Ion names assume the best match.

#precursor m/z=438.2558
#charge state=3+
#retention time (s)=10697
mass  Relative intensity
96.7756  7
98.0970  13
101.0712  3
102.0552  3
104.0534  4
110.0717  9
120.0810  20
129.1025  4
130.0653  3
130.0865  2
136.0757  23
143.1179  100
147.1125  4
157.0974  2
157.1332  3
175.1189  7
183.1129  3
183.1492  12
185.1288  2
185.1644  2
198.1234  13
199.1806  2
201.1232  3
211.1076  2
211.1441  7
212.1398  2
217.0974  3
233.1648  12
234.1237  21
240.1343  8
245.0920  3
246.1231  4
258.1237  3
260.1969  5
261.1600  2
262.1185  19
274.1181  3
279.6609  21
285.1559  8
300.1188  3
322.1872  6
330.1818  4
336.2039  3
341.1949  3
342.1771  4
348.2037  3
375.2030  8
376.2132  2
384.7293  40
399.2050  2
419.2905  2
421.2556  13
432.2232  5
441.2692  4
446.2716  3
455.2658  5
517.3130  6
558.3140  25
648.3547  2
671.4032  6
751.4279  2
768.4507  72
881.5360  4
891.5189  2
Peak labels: 175.1189 = y1 +R | 322.1872 = y2 +F | 421.2556 = y3 +V | 558.3140 = y4 +H | 279.6609 = y4++ | 671.4032 = y5 +I | 336.2039 = y5++ | 768.4507 = y6 +P | 384.7293 = y6++ | 881.5360 = y7 +I | 441.2692 = y7++ | 285.1559 = b2 +[Carbamidomethyl]-LN | 432.2232 = b3 +F | 751.4279 = y6-NH3 | 376.2132 = y6-NH3++ | 143.1179 = a1 | 183.1492 = int(IP-CO) | 211.1441 = int(IP) | 233.1648 = int(FI-CO) | 234.1237 = int(NF-CO) | 261.1600 = int(FI) | 262.1185 = int(NF) | 348.2037 = int(PIH) | 375.2030 = int(NFI) | 110.0717 = imm(H) | 120.0810 = imm(F)
Sequences that fit:
1. [Carbamidomethyl]-LNFIPIHVFR 70%
2. anything else 30%
Neutral mass: 1311.746 Da

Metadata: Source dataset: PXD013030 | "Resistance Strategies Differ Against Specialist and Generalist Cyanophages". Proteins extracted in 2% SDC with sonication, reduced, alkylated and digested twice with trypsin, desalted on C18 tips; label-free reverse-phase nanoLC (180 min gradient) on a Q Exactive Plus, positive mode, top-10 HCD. Sample conditions: organism: Synechococcus; treatment: cyanophage infection. Digestion: trypsin. The peptide ions were fragmented by HCD.